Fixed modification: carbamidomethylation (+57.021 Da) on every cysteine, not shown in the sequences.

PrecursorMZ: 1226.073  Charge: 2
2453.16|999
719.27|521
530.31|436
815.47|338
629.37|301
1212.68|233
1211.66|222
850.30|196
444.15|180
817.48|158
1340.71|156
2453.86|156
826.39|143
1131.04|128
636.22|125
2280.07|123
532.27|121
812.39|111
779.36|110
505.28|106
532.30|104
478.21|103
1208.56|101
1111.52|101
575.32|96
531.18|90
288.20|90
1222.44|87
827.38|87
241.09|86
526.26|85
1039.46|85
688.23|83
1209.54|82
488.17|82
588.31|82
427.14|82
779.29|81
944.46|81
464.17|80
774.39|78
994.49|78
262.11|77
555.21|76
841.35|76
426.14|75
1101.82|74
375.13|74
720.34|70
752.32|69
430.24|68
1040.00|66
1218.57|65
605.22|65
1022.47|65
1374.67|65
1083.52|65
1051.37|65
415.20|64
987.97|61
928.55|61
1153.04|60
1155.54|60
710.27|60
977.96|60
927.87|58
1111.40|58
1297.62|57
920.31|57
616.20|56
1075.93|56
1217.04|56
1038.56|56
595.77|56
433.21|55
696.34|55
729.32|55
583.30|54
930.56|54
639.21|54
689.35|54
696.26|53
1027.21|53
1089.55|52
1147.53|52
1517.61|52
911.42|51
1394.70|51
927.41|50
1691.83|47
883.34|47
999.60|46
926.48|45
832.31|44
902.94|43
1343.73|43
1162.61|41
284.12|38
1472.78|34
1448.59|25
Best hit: [Acetyl]-MNSSSSTMNEEPDALSVVNQLR
Probability: 0.90
Alternative assignments: none
Calculated monoisotopic mass: 2450.1054 Da; Explained intensity: 32%; Cleavages seen: 10 of 21; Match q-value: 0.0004; Stretches of unproven order: M1-S3, T7-E10, P12-D13, S16-V17, N19-Q20, L21-R22
Interpreted peaks: 288.20 [y2+], 530.31 [y4+], 629.37 [y5+], 815.47 [y7+], 928.55 [y8+], 999.60 [y9+], 1211.66 [y11+], 1340.71 [y12+], 375.13 [b3+], 636.22 [b6+], 1111.40 [b10+], 1131.04 [y21-NH3++], 444.15 [b4-H2O+], 531.18 [b5-H2O+], 719.27 [b7-H2O+], 850.30 [b8-H2O+], 1222.44 [b11-H2O+], 1217.04 [prec-H2O++], 284.12 [int. PDA], 583.30 [int. PDALSV]

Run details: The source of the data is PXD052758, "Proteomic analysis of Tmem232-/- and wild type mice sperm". Material from Mus musculus was analysed. Sample details: material: sperm from caudal epididymis; time: 8 weeks old; multiplexed genotypes: Tmem232 knockout and wild type. Digested with trypsin. These spectra were measured on timsTOF Pro. These are deconvoluted peaks, so an ion of higher charge, the precursor included, can appear at its 1+ m/z.